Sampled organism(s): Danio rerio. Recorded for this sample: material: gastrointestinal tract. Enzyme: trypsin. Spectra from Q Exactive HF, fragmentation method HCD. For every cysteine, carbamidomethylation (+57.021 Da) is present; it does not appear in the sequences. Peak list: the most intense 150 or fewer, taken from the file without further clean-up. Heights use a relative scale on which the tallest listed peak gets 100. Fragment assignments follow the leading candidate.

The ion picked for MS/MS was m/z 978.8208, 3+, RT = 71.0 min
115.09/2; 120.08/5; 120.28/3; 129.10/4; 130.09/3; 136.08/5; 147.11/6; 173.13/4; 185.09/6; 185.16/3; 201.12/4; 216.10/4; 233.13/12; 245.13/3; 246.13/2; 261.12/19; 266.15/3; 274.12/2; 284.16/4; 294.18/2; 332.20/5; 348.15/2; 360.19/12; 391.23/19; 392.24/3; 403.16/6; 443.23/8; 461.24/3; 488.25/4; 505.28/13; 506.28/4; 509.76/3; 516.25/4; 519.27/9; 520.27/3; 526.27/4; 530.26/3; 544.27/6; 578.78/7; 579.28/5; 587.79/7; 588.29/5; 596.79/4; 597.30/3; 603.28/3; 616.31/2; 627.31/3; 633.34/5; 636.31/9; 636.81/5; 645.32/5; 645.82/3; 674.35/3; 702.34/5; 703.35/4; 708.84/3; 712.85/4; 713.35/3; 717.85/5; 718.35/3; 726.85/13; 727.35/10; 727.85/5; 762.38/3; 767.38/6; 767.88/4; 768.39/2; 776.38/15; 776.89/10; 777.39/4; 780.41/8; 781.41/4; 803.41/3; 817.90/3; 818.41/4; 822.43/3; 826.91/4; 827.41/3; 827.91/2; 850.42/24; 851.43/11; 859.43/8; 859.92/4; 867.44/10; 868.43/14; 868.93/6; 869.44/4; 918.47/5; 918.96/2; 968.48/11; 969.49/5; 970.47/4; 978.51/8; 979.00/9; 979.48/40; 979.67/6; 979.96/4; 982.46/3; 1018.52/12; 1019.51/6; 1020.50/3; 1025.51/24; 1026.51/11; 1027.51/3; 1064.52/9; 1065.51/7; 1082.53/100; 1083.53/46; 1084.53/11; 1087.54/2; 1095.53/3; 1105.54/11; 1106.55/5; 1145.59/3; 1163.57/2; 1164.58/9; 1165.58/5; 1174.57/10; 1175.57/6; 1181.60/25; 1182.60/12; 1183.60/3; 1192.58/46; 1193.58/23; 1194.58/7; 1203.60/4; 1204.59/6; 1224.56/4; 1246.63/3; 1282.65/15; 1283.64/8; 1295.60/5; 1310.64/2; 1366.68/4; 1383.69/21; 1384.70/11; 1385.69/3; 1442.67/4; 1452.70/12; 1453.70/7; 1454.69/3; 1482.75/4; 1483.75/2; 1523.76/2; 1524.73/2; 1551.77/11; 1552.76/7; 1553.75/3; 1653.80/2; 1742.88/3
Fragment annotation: y1 +K at 147.11 | y2 +F at 294.18 | y3 +P at 391.23 | y4 +N at 505.28 | y5 +Q at 633.34 | y6 +F at 780.41 | y7 +S at 867.44 | y8 +T at 968.48 | y9 +G at 1025.51 | y10 +G at 1082.53 | y11 +V at 1181.60 | y12 +T at 1282.65 | y13 +T at 1383.69 | y14 +V at 1482.75 | y16 +PY at 1742.88 | b2 +NT at 216.10 | b4 +FR at 519.27 | b5 +P at 616.31 | b7 +SF at 850.42 | b9 +PA at 1018.52 | b9 2+ at 509.76 | b10 +S at 1105.54 | b11 +S at 1192.58 | b11 2+ at 596.79 | b12 2+ +P at 645.32 | b13 +Y at 1452.70 | b13 2+ at 726.85 | b14 +V at 1551.77 | b14 2+ at 776.38 | b15 2+ +T at 826.91 | y1-H2O at 129.10 | y1-NH3 at 130.09 | y4-NH3 at 488.25 | y10-H2O at 1064.52 | y10-NH3 at 1065.51 | y11-H2O at 1163.57 | y13-NH3 at 1366.68 | b10-H2O at 1087.54 | b10-H2O 2+ at 544.27 | b11-H2O at 1174.57 | b11-H2O 2+ at 587.79 | b12-H2O 2+ at 636.31 | b13-H2O 2+ at 717.85 | b14-H2O 2+ at 767.38 | b15-H2O 2+ at 817.90 | b16-H2O 2+ at 868.43 | a7 at 822.43 | a11 at 1164.58 | a14 at 1523.76 | VT-CO internal at 173.13 | PS internal at 185.09 | VT internal at 201.12 | PY-CO internal at 233.13 | FP internal at 245.13 | PY internal at 261.12 | SPY internal at 348.15 | PYV internal at 360.19 | PYVT internal at 461.24 | immonium F at 120.08 | immonium Y at 136.08 | y3 isotope at 392.24 | y4 isotope at 506.28 | b4 isotope at 520.27 | b11-H2O 2+ isotope at 588.29 | b11 2+ isotope at 597.30 | b12-H2O 2+ isotope at 636.81 | b12 2+ isotope at 645.82 | b13-H2O 2+ isotope at 718.35 | b13 2+ isotope at 727.35 | b13 2+ 2nd isotope at 727.85 | b14-H2O 2+ isotope at 767.88 | b14-H2O 2+ 2nd isotope at 768.39 | b14 2+ isotope at 776.89 | b14 2+ 2nd isotope at 777.39 | y6 isotope at 781.41 | b15-H2O 2+ isotope at 818.41 | b15 2+ isotope at 827.41 | b15 2+ 2nd isotope at 827.91 | b7 isotope at 851.43 | b16-H2O 2+ isotope at 868.93 | b16-H2O 2+ 2nd isotope at 869.44 | y8 isotope at 969.49 | b9 isotope at 1019.51 | y9 isotope at 1026.51 | y9 2nd isotope at 1027.51 | y10 isotope at 1083.53 | y10 2nd isotope at 1084.53 | b10 isotope at 1106.55 | a11 isotope at 1165.58 | b11-H2O isotope at 1175.57 | y11 isotope at 1182.60 | y11 2nd isotope at 1183.60 | b11 isotope at 1193.58 | b11 2nd isotope at 1194.58 | y12 isotope at 1283.64 | y13 isotope at 1384.70 | y13 2nd isotope at 1385.69 | b13 isotope at 1453.70 | y14 isotope at 1483.75 | b14 isotope at 1552.76 | b14 2nd isotope at 1553.75
Proposed peptide: NTFRPSFPASSPYVTTVGGTSFQNPFK
Conf.: 0.99
Mods: none | Monoisotopic mass: 2933.4348 Da | Precursor error: +2.0 ppm | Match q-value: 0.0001
Likely interfering peptide: CLELFAELAEDKDNYK/2 at m/z 979.47, with b2 at 274.12 | b3 at 403.16 | b4 at 516.25 | y8 at 982.46 | y9 at 1095.53 | y12 at 1442.67